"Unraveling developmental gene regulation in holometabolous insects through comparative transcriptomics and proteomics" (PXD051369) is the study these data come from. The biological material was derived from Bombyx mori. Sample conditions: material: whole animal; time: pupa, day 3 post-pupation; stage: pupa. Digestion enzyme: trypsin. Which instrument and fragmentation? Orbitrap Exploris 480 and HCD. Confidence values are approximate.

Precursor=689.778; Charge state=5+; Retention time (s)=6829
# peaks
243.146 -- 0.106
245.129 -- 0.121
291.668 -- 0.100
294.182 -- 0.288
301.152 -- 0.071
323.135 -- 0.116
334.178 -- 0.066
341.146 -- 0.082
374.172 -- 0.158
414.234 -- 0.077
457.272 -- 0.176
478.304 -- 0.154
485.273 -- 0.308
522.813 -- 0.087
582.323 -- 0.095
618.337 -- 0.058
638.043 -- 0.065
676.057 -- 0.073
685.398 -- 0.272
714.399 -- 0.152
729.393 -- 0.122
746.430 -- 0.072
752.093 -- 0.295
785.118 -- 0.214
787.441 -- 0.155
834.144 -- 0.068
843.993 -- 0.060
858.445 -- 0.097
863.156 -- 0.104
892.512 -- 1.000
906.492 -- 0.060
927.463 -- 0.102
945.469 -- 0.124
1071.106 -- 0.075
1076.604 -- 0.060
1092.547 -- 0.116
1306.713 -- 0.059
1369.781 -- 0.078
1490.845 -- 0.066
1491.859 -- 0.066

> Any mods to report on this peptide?
No, none to report.

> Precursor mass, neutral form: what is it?
3443.854 Da, obtained as 5 × (m/z − 1.00728).

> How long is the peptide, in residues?
The peptide is 31 residues long.

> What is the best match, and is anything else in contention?
GKDLAPFESFVLDNKPLGFPLDRPVVDALFK (almost certain, 99%)

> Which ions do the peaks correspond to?
NK internal: 243.146
PF internal: 245.129
b6^2: 291.668
y2: 294.182
b3: 301.152
SFV internal: 334.178
PFE internal: 374.172
b4: 414.234
y12^3: 457.272
y4: 478.304
b5: 485.273
y9^2: 522.813
b6: 582.323
y17^3: 638.043
y18^3: 676.057
y12^2: 685.398
y19^3: 714.399
b7: 729.393
y20^3: 752.093
y21^3: 785.118
y14^2: 787.441
y22^3: 834.144
y15^2: 843.993
b8: 858.445
y23^3: 863.156
y16^2: 892.512
b9-H2O: 927.463
b9: 945.469
y19^2: 1071.106
b10: 1092.547
y12: 1369.781

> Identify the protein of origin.
Arylphorin (733005, Q1HPP4), residues 636 to 666.

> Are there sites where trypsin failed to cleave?
1, located after K2.

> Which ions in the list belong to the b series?
b3, b4, b5, b6, b7, b8, b9 and b10.